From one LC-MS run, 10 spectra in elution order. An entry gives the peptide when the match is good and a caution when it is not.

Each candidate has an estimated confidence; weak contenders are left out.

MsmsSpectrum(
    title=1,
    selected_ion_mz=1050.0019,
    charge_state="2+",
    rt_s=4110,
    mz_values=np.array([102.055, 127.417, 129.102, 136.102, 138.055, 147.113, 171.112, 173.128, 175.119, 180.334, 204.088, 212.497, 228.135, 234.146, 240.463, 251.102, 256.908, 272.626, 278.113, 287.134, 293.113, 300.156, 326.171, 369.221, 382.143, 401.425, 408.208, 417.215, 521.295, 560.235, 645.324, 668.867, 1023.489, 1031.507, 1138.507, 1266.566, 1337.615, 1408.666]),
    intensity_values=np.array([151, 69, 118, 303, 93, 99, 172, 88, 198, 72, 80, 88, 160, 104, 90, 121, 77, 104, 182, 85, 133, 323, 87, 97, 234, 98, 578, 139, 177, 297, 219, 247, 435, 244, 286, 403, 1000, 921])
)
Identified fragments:
102.055,E immonium
129.102,y1-18
147.113,y1
171.112,b2
228.135,internal-NL
234.146,y2
278.113,internal-YN
293.113,internal-EY
300.156,b3
408.208,y4
521.295,y5
560.235,b5-17
1023.489,y10
1138.507,y11
1266.566,y12
1337.615,y13
1408.666,y14
Peptide: LGEYNLAAQDGSEQTISSSK with an M+1 precursor, probability 99%
Calculated mass: 2096.9862 Da; Observed mass: 2097.989 Da (M+1 peak); Stretches of unproven order: L1-G2, Y4-L6, G11-T15

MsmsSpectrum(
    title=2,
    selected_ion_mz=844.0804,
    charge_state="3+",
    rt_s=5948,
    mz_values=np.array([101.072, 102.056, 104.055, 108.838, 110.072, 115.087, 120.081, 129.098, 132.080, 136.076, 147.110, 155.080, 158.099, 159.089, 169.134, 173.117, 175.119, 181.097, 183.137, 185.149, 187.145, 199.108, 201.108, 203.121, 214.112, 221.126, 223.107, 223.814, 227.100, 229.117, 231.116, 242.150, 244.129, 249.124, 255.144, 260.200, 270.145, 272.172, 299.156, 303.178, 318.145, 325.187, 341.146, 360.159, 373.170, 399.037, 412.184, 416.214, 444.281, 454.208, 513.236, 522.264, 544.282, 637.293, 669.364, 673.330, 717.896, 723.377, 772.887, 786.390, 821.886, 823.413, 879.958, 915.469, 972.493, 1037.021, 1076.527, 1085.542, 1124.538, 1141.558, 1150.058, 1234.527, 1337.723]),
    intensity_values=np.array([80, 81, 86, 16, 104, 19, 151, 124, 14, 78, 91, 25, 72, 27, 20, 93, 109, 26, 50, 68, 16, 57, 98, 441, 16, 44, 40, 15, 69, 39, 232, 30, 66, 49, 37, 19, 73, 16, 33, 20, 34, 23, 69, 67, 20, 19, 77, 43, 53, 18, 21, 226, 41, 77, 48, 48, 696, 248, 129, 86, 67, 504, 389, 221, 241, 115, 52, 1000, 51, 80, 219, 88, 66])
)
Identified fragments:
102.056,E immonium
104.055,M immonium
136.076,Y immonium
175.119,y1
181.097,internal-TP-18
199.108,internal-TP
203.121,a2
229.117,internal-VE
231.116,b2
255.144,y2-17
272.172,y2
341.146,internal-PEN
360.159,b3
412.184,internal-PENA
522.264,y4
637.293,y5
772.887,y13^2+
823.413,y14^2+
879.958,y15^2+
915.469,y16^2+
972.493,y17^2+
1037.021,y18^2+
1076.527,y19-18^2+
1085.542,y19^2+
1141.558,y20-17^2+
1150.058,y20^2+
Peptide: MVEPENAITVTPLRPEDDYSPR with an M+1 precursor, probability 99%
Calculated mass: 2528.2217 Da; Observed mass: 2529.219 Da (M+1 peak); Stretches of unproven order: M1-V2, V10-D17, Y19-S20

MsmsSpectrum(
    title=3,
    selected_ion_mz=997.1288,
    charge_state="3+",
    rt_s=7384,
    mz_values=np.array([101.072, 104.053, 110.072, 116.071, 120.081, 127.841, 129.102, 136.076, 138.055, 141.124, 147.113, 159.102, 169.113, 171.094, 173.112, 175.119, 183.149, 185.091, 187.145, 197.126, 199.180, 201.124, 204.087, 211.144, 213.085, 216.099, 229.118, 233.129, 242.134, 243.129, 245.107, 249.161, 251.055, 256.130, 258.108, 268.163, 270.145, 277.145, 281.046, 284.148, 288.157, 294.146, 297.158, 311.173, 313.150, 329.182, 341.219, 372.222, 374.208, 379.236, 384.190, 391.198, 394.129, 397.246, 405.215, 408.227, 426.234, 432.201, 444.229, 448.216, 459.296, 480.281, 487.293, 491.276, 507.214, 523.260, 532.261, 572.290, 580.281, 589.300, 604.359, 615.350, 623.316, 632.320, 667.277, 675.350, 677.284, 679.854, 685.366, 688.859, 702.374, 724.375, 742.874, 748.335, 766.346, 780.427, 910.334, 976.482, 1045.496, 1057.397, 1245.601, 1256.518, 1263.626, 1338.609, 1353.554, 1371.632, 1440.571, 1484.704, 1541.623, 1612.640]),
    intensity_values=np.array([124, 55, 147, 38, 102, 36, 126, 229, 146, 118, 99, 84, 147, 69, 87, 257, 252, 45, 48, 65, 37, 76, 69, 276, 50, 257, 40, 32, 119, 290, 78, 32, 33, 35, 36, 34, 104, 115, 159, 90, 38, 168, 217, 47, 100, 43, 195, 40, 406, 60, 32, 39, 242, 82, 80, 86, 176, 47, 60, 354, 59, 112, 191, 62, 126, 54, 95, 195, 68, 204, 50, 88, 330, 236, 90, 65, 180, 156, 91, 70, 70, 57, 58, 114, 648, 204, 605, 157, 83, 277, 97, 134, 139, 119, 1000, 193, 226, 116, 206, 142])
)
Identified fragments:
101.072,Q immonium
110.072,H immonium
120.081,F immonium
175.119,y1
183.149,internal-PL-28
185.091,internal-SP
197.126,internal-VP
201.124,internal-LS
204.087,b4-18^2+
211.144,internal-PL
216.099,y4-17^2+
256.130,internal-SPA
311.173,internal-NVP
384.190,internal-SPAQ
391.198,y3
397.246,internal-VPLS
432.201,b8^2+
448.216,y4
523.260,b10-18^2+
532.261,b10^2+
623.316,b12-18^2+
632.320,b12^2+
667.277,b6
677.284,y12^2+
679.854,b13-18^2+
688.859,b13^2+
724.375,b14^2+
748.335,b7-18
766.346,b7
910.334,y8
976.482,b9
1045.496,b10-18
1057.397,y9
1245.601,b12-18
1256.518,y11
1263.626,b12
1353.554,y12
1440.571,y13
1541.623,y14
Peptide: GEHTQNVPLSVTLATSPAQFPC(+45.99)TDGTDR with an M+1 precursor, probability 99%
Calculated mass: 2987.3753 Da; Observed mass: 2988.365 Da (M+1 peak); Stretches of unproven order: G1-N6, V11-T12, A18-Q19, P21-D24, T26-D27

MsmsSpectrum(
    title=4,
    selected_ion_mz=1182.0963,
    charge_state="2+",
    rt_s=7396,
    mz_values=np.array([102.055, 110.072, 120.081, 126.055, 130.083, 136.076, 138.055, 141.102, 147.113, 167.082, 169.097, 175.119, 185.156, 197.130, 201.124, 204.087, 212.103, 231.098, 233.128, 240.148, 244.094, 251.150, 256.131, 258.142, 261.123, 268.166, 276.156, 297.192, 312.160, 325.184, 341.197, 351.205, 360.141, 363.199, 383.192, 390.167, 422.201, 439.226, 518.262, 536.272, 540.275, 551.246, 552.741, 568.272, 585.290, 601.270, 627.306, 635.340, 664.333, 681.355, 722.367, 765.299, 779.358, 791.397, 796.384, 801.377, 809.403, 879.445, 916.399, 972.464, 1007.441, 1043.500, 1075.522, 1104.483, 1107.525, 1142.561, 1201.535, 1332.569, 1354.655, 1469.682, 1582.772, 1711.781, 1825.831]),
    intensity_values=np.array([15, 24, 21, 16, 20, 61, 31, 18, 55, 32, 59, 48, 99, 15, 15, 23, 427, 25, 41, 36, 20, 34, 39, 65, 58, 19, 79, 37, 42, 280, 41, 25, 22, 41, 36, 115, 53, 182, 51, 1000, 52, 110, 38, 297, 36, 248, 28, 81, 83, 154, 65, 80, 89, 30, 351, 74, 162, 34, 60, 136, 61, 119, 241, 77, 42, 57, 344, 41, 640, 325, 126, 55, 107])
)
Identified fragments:
102.055,E immonium
136.076,Y immonium
147.113,y1
197.130,internal-VP
212.103,internal-PN
233.128,internal-PY-28
244.094,internal-NE
258.142,y2-18
261.123,internal-PY
276.156,y2
325.184,internal-PNL
383.192,internal-PDVA
390.167,internal-PYE
439.226,y3
518.262,y4-18
536.272,y4
568.272,internal-PNLNE
635.340,y5
681.355,internal-PNLNEI
722.367,y6
791.397,y7-18
809.403,y7
972.464,y8
1043.500,y9
1075.522,y19^2+
1142.561,y10
1354.655,y12
1469.682,y13
1582.772,y14
1711.781,y15
1825.831,y16
Peptide: LVPNLNEIDPDVAYSSVPYEK with an M+1 precursor, probability 99%
Calculated mass: 2361.1740 Da; Observed mass: 2362.178 Da (M+1 peak); Stretches of unproven order: L1-V2, P3-L5, P10-D11

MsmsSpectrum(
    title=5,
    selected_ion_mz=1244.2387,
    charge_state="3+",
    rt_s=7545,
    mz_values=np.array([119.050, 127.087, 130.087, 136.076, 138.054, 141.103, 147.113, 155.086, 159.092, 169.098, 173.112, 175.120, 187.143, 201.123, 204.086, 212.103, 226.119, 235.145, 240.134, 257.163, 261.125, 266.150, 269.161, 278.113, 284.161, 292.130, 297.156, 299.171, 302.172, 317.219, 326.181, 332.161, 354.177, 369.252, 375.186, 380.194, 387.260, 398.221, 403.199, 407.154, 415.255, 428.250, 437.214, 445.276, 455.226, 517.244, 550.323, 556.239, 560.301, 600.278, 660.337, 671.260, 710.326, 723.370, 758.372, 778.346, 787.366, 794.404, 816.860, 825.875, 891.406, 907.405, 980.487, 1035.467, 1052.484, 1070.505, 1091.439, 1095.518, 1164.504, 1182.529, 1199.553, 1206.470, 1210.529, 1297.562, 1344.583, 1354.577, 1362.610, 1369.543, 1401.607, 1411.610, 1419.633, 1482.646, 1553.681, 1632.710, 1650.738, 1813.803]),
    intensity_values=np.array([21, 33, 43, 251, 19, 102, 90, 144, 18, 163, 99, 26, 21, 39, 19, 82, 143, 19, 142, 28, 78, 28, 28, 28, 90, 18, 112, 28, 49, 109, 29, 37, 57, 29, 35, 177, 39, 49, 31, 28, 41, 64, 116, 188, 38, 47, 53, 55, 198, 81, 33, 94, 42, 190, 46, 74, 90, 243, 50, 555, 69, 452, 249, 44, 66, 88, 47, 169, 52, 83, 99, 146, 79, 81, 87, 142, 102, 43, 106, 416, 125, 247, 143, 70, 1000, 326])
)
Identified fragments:
130.087,y1-17
136.076,Y immonium
141.103,internal-PA-28
147.113,y1
159.092,W immonium
169.098,internal-PA
187.143,a2
201.123,internal-SL
212.103,internal-GPG
226.119,internal-PGA
240.134,internal-PAA
261.125,internal-YP
278.113,internal-YN
284.161,b3-18
297.156,internal-PGAA
299.171,internal-QGI
302.172,b3
317.219,y3
332.161,internal-YPA
354.177,internal-PAAGG
387.260,a4
403.199,internal-YPAA
407.154,internal-NYE
415.255,b4
428.250,y4-17
445.276,y4
560.301,y5
723.370,y6
794.404,y7
816.860,y16-18^2+
825.875,y16^2+
907.405,y17^2+
980.487,y8
1052.484,b9-18
1070.505,b9
1095.518,y9
1182.529,b10-17
1199.553,b10
1210.529,y10
1297.562,y11
1354.577,y12
1362.610,b11
1401.607,b12-18
1411.610,y13
1419.633,b12
1482.646,y14
1553.681,y15
1632.710,y16-18
1650.738,y16
1813.803,y17
Peptide: LTSLYNTNYEYGPGAATVYPAAGGSDDWAYDQGIK with an M+2 precursor, probability 99%
Calculated mass: 3727.6955 Da; Observed mass: 3729.694 Da (M+2 peak); Stretches of unproven order: L1-S3, Y5-Y9, P13-V18, G33-I34

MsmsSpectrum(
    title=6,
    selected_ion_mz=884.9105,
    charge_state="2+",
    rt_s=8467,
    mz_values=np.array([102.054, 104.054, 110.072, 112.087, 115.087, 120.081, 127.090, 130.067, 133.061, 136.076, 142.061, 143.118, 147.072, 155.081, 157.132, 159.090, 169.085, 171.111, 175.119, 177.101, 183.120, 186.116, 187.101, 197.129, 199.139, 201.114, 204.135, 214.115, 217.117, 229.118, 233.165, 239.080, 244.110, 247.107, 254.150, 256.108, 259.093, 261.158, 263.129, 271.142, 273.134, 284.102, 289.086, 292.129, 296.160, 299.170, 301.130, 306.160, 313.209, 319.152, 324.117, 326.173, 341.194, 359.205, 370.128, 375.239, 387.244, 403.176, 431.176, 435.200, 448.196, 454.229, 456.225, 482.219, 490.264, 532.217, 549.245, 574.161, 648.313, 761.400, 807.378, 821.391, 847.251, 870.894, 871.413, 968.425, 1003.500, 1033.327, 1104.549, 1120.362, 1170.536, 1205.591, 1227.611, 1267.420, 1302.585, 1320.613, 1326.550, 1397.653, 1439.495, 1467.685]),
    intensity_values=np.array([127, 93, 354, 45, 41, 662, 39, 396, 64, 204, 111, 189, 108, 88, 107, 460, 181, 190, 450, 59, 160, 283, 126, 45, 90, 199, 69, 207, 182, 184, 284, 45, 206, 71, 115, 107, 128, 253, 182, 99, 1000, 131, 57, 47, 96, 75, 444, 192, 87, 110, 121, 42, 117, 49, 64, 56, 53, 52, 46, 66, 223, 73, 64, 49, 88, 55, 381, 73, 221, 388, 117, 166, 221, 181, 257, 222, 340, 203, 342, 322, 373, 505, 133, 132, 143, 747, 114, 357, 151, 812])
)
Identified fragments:
102.054,E immonium
104.054,M immonium
112.087,R-17 immonium
120.081,F immonium
159.090,W immonium
175.119,y1
273.134,a2
284.102,b2-17
301.130,b2
306.160,y2
431.176,b3-17
435.200,y3
448.196,b3
532.217,y4-17
549.245,y4
648.313,y5
761.400,y6
1003.500,y8
1104.549,y9
1205.591,y10
1320.613,y11
1467.685,y12
Peptide: NWFDTTNQLVNEMR with an M+1 precursor, probability 99%
Calculated mass: 1766.8046 Da; Observed mass: 1767.806 Da (M+1 peak); Stretches of unproven order: N1-W2, N7-Q8

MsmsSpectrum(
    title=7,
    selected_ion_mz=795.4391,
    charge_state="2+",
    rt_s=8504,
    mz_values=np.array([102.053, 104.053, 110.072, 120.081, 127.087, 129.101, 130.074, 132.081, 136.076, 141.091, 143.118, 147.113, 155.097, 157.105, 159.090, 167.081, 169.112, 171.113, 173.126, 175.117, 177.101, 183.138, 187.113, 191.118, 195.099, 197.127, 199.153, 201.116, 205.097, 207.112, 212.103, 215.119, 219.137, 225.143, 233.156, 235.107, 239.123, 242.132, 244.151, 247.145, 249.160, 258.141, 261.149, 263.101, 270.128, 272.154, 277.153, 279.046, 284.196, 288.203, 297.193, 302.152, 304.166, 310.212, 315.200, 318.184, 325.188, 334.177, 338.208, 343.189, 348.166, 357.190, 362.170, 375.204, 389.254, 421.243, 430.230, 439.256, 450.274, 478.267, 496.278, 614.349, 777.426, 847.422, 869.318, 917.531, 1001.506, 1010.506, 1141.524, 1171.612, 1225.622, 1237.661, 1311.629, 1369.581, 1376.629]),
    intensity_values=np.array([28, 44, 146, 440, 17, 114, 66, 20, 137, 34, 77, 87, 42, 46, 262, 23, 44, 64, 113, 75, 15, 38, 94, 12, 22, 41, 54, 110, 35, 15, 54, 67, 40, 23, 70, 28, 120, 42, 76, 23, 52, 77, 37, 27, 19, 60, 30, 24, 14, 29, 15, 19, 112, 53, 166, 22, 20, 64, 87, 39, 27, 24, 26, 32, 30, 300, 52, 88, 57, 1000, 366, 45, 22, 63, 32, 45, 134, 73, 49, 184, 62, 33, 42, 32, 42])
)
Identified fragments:
120.081,F immonium
129.101,a2
147.113,y1
159.090,W immonium
284.196,internal-IGI
297.193,y3-18
304.166,b3
315.200,y3
318.184,internal-GFI
375.204,internal-GFIG
430.230,y4
614.349,y6
1001.506,y9
1171.612,y11
Peptide: VGFIGISNWALDPAK with an M+2 precursor, probability 75%
Observed mass: 1588.864 Da (M+2 peak)

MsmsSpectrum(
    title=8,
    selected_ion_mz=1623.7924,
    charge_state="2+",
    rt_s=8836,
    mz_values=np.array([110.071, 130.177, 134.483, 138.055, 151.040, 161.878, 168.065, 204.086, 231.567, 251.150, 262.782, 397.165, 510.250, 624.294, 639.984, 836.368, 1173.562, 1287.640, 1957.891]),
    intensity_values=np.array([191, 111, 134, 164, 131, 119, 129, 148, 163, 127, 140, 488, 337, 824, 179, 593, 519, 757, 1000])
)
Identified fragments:
110.071,H immonium
251.150,internal-HL
397.165,b3
510.250,b4
624.294,b5
836.368,b7
1173.562,y10
1287.640,b11
Peptide: MQHLNPDPQLIPEQITTDINPEC(+45.99)LVSPR with an M+2 precursor, probability 55%
Observed mass: 3245.570 Da (M+2 peak)

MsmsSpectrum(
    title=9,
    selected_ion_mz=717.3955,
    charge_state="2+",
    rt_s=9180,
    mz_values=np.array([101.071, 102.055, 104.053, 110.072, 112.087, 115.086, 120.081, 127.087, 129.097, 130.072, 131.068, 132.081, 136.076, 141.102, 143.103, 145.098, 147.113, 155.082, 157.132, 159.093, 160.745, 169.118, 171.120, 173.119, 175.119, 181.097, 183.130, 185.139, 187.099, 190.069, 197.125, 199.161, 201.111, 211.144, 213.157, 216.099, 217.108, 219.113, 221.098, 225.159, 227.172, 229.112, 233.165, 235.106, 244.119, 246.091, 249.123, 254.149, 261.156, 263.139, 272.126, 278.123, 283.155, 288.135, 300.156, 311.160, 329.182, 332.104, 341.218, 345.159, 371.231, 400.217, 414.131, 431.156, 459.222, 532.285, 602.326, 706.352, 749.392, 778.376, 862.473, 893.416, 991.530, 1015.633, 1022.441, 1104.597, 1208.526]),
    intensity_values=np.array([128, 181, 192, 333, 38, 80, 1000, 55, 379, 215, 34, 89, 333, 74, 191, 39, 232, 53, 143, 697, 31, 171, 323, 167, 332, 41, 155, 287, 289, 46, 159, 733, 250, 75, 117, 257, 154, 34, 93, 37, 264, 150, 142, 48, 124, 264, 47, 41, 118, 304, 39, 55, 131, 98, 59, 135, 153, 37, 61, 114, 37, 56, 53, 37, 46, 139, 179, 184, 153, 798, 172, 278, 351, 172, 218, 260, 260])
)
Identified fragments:
101.071,Q immonium
102.055,E immonium
112.087,R-17 immonium
120.081,F immonium
175.119,y1
216.099,b2
329.182,b3
400.217,y3-17
602.326,y5
749.392,y6
862.473,y7
991.530,y8
1104.597,y9
Peptide: NTLLELFGQIER with an M+1 precursor, probability 98%
Calculated mass: 1431.7722 Da; Observed mass: 1432.776 Da (M+1 peak); Stretches of unproven order: N1-T2, G8-E11

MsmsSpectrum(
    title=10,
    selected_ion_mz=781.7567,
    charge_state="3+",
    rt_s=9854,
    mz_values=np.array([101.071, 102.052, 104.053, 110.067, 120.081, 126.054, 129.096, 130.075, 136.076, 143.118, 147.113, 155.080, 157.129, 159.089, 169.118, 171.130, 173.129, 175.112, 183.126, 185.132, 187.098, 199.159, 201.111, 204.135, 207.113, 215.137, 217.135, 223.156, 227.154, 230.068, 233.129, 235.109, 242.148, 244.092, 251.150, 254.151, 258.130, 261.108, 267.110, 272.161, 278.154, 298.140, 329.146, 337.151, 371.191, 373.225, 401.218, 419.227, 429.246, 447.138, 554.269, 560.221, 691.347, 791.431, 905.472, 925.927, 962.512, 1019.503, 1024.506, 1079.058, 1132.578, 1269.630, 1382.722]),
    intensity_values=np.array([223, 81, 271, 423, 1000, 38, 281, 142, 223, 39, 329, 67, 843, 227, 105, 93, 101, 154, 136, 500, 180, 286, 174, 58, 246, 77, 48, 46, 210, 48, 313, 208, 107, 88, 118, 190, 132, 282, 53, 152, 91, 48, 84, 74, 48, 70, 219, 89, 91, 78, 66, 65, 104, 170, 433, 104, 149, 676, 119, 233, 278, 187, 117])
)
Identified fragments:
120.081,F immonium
147.113,y1
185.132,b2
254.151,b3-18
272.161,b3
329.146,internal-GN(+0.98)GV
371.191,internal-N(+0.98)GVV
401.218,b4-18
419.227,b4
905.472,y17^2+
1019.503,y9
1079.058,y20^2+
1132.578,y10
1269.630,y11
1382.722,y12
Peptide: AISFIGN(+0.98)GVVIHLPGLFEEAEK with an M+2 precursor, probability 90%
Calculated mass: 2340.2365 Da; Observed mass: 2342.248 Da (M+2 peak); Stretches of unproven order: A1-I2, G6-V10, P14-E21

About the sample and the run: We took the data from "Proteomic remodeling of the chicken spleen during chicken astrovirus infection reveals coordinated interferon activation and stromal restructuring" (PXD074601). Sampled organism(s): Gallus gallus. Spleen homogenized in SDS buffer, FASP digestion with trypsin/LysC after TCEP reduction and MMTS alkylation; nanoAcquity UPLC RP-18 160 min gradient, Q Exactive, data-dependent top-12 MS/MS, label-free quantification. Recorded for this sample: strain: specific-pathogen-free White Leghorn; material: spleen; time: 4 days post-infection. The sample was digested using trypsin. Instrument | Q Exactive.